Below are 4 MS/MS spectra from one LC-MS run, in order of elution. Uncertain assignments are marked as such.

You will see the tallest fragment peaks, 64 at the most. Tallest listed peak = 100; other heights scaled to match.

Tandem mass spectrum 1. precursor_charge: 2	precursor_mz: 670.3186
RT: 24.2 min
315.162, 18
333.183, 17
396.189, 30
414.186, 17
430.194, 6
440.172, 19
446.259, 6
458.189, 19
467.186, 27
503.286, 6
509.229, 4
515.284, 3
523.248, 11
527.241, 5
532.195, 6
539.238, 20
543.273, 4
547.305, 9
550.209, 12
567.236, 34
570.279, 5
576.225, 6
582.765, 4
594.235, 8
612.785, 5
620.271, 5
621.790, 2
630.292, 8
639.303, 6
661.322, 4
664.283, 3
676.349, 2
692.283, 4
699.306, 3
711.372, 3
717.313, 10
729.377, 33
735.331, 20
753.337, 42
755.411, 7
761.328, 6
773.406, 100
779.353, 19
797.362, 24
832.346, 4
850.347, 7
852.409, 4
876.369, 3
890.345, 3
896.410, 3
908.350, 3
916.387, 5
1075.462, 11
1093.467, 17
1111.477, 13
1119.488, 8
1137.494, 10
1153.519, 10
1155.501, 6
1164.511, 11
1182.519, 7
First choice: IASGDVPETIEGK and an aluminium ion in place of three protons (+23.958 Da), position not fixed by the fragments 0.90
Fragment assignments: y7 (773.406) | b6 (567.236) | a6 (539.238) | y3-H2O (315.162) | y3 (333.183) | y11-H2O (1137.494) | y5 (547.305) | y11 (1155.501) | y4 (446.259) | PETIE internal (570.279) | prec-H2O^2 (661.322) | b9-H2O (876.369) | b7 (664.283) | y6 (676.349)

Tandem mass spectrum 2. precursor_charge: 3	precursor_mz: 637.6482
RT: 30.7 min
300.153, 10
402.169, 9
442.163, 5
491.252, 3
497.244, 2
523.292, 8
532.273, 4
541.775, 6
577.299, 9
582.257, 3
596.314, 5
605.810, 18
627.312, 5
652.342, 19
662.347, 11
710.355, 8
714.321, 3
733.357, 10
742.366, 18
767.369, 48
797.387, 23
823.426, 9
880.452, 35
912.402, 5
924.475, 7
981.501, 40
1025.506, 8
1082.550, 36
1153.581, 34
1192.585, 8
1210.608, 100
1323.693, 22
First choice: GELQC[+57.0215]IGATTLDE[+57.0215]YRK 0.25; alternatively GELQC[+57.0215]IGATTIDE[+57.0215]YRK 0.25; alternatively GELQC[+57.0215]IGATTLDEYRK[+57.0215] 0.20
Fragment assignments under the best match: y10 (1210.608) | y5 (767.369) | y7 (981.501) | y8 (1082.550) | y6 (880.452) | y9 (1153.581) | y13-H2O^2 (797.387) | y11 (1323.693) | y4 (652.342) | y10^2 (605.810) | y12^2 (742.366) | y11^2 (662.347) | b3 (300.153) | y12-H2O^2 (733.357) | y9^2 (577.299) | y10-H2O (1192.585) | y8^2 (541.775) | y7^2 (491.252)

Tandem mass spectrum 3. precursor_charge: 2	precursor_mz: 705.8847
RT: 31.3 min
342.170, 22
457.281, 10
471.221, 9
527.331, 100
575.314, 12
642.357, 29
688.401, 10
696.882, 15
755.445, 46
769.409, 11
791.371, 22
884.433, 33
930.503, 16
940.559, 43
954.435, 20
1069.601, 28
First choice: [+27.9949]-LAEEGKLDPVVGR 0.40
Fragment assignments: y5 (527.331) | y7 (755.445) | y9 (940.559) | b8 (884.433) | y6 (642.357) | y10 (1069.601) | b3 (342.170) | prec-H2O^2 (696.882) | b7 (769.409)

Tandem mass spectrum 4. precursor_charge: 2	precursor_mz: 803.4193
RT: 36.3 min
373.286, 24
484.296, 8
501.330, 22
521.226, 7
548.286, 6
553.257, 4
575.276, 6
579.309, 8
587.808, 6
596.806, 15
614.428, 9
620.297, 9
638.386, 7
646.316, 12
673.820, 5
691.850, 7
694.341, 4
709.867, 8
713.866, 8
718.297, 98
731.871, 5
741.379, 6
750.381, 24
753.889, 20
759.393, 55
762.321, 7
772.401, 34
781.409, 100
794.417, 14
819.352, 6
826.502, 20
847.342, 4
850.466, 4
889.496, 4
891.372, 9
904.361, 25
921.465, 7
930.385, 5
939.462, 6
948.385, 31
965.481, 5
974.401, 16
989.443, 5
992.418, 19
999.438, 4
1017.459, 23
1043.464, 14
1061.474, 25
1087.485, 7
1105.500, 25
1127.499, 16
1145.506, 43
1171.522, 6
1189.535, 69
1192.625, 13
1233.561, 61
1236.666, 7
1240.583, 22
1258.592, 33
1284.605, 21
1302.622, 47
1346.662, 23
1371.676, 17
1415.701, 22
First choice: VPEPTVDETIQILK with an aluminium ion in place of three protons (+23.958 Da); the site is not settled 0.90
Protein's organism: Arabidopsis thaliana
Fragment assignments: b11 (1233.561) | b10 (1105.500) | y3 (373.286) | b12 (1346.662) | y7-H2O (826.502) | y13^2 (753.889) | b9 (992.418) | b9-H2O (974.401) | prec-H2O^2 (794.417) | y5 (614.428) | b8 (891.372) | b7 (762.321) | b10-H2O (1087.485) | y8-H2O (965.481)

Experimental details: The specimen is from Arabidopsis thaliana. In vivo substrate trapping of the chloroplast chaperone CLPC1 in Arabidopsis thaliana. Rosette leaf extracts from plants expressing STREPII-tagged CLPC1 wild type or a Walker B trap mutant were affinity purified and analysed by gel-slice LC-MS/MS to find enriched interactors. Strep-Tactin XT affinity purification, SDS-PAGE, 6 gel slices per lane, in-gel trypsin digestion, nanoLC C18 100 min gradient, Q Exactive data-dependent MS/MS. Experimental condition: material: rosette leaf, StrepTactin affinity eluate. Proteins were subjected to digestion with trypsin. The experiment used Q Exactive as its mass spectrometer.